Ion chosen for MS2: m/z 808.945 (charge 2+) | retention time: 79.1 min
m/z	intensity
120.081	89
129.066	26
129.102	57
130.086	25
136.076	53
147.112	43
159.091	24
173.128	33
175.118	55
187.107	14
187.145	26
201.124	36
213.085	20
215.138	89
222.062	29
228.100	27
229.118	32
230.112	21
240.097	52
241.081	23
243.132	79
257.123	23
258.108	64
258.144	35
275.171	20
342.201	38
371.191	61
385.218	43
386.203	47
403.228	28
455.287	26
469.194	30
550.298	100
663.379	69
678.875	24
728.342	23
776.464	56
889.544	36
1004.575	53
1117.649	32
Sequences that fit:
#1 LEQELDIILFQQK (confidence 99%)
Molecular formula: C74H121N17O23
Share of listed intensity explained: 78%
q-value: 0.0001
Protein's organism: Mus musculus
Neutral mass: 1615.875 Da
Stretches of unproven order: L1-E2
Peaks accounted for: [(147.11, "y_1"), (275.17, "y_2"), (403.23, "y_3"), (550.30, "y_4"), (663.38, "y_5"), (776.46, "y_6"), (889.54, "y_7"), (1004.58, "y_8"), (1117.65, "y_9"), (243.13, "b_2"), (371.19, "b_3"), (728.34, "b_6"), (129.10, "y_1-H2O"), (130.09, "y_1-NH3"), (258.14, "y_2-NH3"), (385.22, "y_3-H2O"), (386.20, "y_3-NH3"), (678.88, "y_11-H2O++"), (215.14, "a_2"), (201.12, "internal LD-CO"), (229.12, "internal LD"), (230.11, "internal EQ-CO"), (240.10, "internal EQ-H2O"), (257.12, "internal QQ"), (258.11, "internal EQ"), (342.20, "internal LDI"), (455.29, "internal LDII"), (120.08, "imm. F")]

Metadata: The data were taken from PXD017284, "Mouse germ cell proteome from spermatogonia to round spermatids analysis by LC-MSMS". Material from Mus musculus was analysed. The digestion used trypsin. Recorded with HCD fragmentation (instrument: Q Exactive HF).